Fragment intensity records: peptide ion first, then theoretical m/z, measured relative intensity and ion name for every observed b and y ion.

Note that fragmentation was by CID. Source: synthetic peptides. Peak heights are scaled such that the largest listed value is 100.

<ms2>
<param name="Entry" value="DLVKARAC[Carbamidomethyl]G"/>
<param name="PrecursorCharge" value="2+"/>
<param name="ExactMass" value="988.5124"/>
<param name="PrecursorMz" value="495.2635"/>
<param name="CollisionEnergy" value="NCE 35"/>
<x>228.644 229.118 232.108 236.070 264.163 307.107 328.187 331.674 342.214 377.732 381.208 437.750 456.282 457.747 463.208 527.319 534.245 662.340 683.420 754.457 761.409 874.493 914.488</x>
<rel_int>6 34 2 3 1 2 8 32 2 2 64 40 3 13 21 4 94 100 4 3 29 1 1</rel_int>
<ion>"b4++" "b2" "y4++" "y2" "b5++" "y3" "b3" "y6++" "b6++" "b7++" "y7++" "y8++" "b4" "b8++" "y4" "b5" "y5" "y6" "b6" "b7" "y7" "y8" "b8"</ion>
</ms2>

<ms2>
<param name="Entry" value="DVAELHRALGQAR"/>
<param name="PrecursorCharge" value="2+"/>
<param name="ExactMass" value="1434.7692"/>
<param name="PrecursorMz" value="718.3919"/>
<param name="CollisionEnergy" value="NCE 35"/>
<x>215.103 246.156 286.140 308.182 333.166 374.215 386.233 411.217 415.182 431.236 446.735 454.762 503.277 511.304 528.266 544.320 575.826 595.817 611.344 615.357 631.336 660.878 665.325 771.458 821.426 892.464 908.517 1005.548 1021.601 1062.569 1150.644 1190.628 1221.681 1261.665</x>
<rel_int>1 1 2 1 1 1 1 1 3 5 4 3 4 30 1 5 2 5 5 16 3 100 5 1 5 6 1 7 1 2 1 2 1 7</rel_int>
<ion>"b2" "y2" "b3" "y6++" "b6++" "y3" "y7++" "b7++" "b4" "y4" "b8++" "y8++" "b9++" "y9++" "b5" "y5" "y10++" "b11++" "y11++" "y6" "b12++" "y12++" "b6" "y7" "b7" "b8" "y8" "b9" "y9" "b10" "y10" "b11" "y11" "b12"</ion>
</ms2>

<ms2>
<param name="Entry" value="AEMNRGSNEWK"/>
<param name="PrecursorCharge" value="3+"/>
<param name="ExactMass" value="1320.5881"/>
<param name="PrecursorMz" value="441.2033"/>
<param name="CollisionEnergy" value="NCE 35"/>
<x>147.113 167.100 201.087 301.639 330.150 332.127 332.158 333.192 360.669 373.666 430.688 446.170 462.235 495.209 495.741 561.261 576.278 588.249 602.271 625.783 659.293 663.310 720.331 746.325 876.432 989.411</x>
<rel_int>4 1 9 1 1 1 1 4 1 2 4 1 2 10 10 100 8 25 2 7 1 1 1 1 1 1</rel_int>
<ion>"y1" "y2++" "b2" "b5++" "b6++" "b3" "y5++" "y2" "y6++" "b7++" "b8++" "b4" "y3" "b9++" "y8++" "y9++" "y4" "b10++" "b5" "y10++" "b6" "y5" "y6" "b7" "y7" "b9"</ion>
</ms2>

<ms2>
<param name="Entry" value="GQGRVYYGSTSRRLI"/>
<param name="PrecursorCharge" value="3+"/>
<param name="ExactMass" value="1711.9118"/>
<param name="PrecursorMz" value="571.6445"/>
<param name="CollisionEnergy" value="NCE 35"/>
<x>186.087 200.109 201.147 243.109 245.186 279.198 322.714 331.174 373.238 399.210 401.287 412.706 416.754 441.217 445.264 484.733 498.278 526.796 557.388 608.328 644.420 656.823 657.862 661.342 734.874 735.912 745.468 764.423 791.416 824.405 828.452 832.500 881.426 889.521 968.458 1052.585 1069.506 1156.538 1215.648</x>
<rel_int>12 4 5 4 6 5 10 5 8 67 27 40 4 23 20 28 20 37 100 82 11 15 82 58 20 6 2 11 14 27 2 2 30 3 11 1 3 1 1</rel_int>
<ion>"b2" "b4++" "y3++" "b3" "y2" "y4++" "y5++" "b6++" "y6++" "b4" "y3" "b7++" "y7++" "b8++" "y8++" "b9++" "b5" "y9++" "y4" "y10++" "y5" "b12++" "y11++" "b6" "b13++" "y12++" "y6" "y13++" "b14++" "b7" "y14++" "y7" "b8" "y8" "b9" "y9" "b10" "b11" "y10"</ion>
</ms2>